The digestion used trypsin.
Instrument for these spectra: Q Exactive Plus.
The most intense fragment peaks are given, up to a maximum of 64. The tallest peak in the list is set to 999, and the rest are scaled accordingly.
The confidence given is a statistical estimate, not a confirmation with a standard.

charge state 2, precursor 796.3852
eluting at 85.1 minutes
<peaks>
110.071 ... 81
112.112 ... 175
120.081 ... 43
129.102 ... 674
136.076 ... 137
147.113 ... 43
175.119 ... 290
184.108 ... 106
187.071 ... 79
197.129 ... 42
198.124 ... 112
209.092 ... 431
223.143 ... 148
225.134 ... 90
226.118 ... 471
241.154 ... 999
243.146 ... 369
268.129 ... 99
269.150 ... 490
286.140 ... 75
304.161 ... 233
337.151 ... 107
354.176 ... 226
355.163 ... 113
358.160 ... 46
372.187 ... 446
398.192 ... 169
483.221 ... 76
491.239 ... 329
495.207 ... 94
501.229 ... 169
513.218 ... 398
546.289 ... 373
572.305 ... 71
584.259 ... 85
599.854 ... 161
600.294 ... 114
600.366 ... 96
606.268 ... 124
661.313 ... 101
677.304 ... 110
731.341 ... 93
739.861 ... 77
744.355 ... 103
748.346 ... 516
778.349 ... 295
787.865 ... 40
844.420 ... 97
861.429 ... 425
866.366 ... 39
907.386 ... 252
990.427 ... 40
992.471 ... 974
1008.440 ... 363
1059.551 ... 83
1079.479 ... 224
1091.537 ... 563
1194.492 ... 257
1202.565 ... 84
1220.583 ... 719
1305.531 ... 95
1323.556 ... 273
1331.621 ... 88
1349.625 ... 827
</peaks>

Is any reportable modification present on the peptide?
Affirmative: deamidation on Q3.

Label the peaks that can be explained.
175.119 -> y1, 304.161 -> y2, 546.289 -> y4, 661.313 -> y5, 748.346 -> y6, 861.429 -> y7, 992.471 -> y8, 1091.537 -> y9, 1220.583 -> y10, 1349.625 -> y11, 243.146 -> b2, 372.187 -> b3, 501.229 -> b4, 600.294 -> b5, 731.341 -> b6, 844.420 -> b7, 1202.565 -> y10-H2O, 1331.621 -> y11-H2O, 225.134 -> b2-H2O, 226.118 -> b2-NH3, 354.176 -> b3-H2O, 355.163 -> b3-NH3, 483.221 -> b4-H2O, 572.305 -> a5, 787.865 -> precursor-NH3++, 358.160 -> int. Q[+0.9840]EV

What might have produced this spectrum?
1) NKQ[+0.9840]EVMISDLEER - 99%

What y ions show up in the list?
y1, y2, y4, y5, y6, y7, y8, y9, y10 and y11.

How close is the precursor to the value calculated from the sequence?
With a calculated m/z of 796.3852, the error comes to -0.1 ppm.